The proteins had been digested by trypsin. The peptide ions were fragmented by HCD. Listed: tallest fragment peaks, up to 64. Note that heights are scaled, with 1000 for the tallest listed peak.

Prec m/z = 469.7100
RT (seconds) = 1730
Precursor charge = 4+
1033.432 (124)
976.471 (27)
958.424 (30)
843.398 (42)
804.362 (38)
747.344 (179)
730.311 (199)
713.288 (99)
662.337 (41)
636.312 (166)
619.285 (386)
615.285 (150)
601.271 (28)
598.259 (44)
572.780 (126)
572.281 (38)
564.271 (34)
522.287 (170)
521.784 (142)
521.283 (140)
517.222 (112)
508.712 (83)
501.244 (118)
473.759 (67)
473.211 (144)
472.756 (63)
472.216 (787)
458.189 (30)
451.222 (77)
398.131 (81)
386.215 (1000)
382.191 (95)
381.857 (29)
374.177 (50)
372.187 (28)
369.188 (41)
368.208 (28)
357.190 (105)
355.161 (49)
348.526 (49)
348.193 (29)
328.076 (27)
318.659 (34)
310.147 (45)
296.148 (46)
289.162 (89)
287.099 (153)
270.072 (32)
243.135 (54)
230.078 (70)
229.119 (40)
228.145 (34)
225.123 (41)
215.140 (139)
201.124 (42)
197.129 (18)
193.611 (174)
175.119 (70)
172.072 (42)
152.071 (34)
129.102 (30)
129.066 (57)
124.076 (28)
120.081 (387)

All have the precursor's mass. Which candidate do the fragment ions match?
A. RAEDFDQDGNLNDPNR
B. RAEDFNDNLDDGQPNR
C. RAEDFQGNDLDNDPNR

Choice C, RAEDFQGNDLDNDPNR. b and y ions matched to peaks: 11 for A, 9 for B and 19 for C.

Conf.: very high, 99%
Fragment annotation: 120.081 (imm(F)), 172.072 (int(GN)), 175.119 (y1), 193.611 (y3²⁺), 201.124 (int(DL-CO)), 228.145 (b2), 229.119 (int(DL)), 230.078 (int(ND)), 287.099 (int(GND)), 289.162 (y2), 310.147 (b5²⁺), 357.190 (b3), 368.208 (y3-H2O), 369.188 (y3-NH3), 374.177 (b6²⁺), 386.215 (y3), 458.189 (int(NDLD)), 472.216 (b4), 501.244 (y4), 508.712 (b9-NH3²⁺), 517.222 (b9²⁺), 598.259 (y5-NH3), 601.271 (b5-H2O), 615.285 (y5), 619.285 (b5), 713.288 (y6-NH3), 730.311 (y6), 747.344 (b6), 804.362 (b7), 843.398 (y7), 958.424 (y8), 1033.432 (b9)